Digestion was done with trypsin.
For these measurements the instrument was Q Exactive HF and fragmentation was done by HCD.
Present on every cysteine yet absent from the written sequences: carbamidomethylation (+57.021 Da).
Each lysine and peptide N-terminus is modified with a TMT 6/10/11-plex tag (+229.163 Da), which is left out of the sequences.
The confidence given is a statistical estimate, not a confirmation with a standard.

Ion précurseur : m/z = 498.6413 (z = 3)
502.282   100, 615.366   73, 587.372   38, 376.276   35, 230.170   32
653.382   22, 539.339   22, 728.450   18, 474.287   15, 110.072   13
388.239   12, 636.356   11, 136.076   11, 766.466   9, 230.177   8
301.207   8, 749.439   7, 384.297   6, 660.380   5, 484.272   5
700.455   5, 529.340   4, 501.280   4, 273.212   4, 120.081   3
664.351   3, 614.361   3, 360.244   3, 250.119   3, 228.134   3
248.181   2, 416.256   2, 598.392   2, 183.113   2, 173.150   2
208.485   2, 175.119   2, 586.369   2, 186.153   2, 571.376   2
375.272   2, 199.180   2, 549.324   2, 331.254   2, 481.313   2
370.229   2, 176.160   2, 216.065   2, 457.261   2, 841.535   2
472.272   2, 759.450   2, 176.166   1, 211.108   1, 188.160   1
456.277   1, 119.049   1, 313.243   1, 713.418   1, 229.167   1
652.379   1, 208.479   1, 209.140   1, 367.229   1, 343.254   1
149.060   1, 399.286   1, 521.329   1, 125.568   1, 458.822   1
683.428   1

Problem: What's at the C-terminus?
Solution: K, that is, lysine.

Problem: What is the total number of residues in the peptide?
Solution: It contains 9 residues.

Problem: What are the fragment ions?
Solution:
| m/z | ion |
|---|---|
| 376.276 | y1 |
| 539.339 | y2 |
| 653.382 | y3 |
| 766.466 | y4 |
| 301.207 | b1 |
| 388.239 | b2 |
| 502.282 | b3 |
| 615.366 | b4 |
| 728.450 | b5 |
| 841.535 | b6 |
| 521.329 | y2-H2O |
| 636.356 | y3-NH3 |
| 749.439 | y4-NH3 |
| 370.229 | b2-H2O |
| 484.272 | b3-H2O |
| 273.212 | a1 |
| 360.244 | a2 |
| 474.287 | a3 |
| 587.372 | a4 |
| 700.455 | a5 |
| 228.134 | internal NL |
| 136.076 | imm. Y |
| 230.170 | whole tag |

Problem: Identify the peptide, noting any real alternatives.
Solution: {"ASNLLLNYK": "99%"}

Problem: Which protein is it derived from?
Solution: Serine/threonine-protein kinase VRK1 (VRK1, Q99986), residues 180 to 188.

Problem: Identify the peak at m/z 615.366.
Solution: m/z 615.366 represents b4, namely the first 4 residues (ASNL), charge 1+.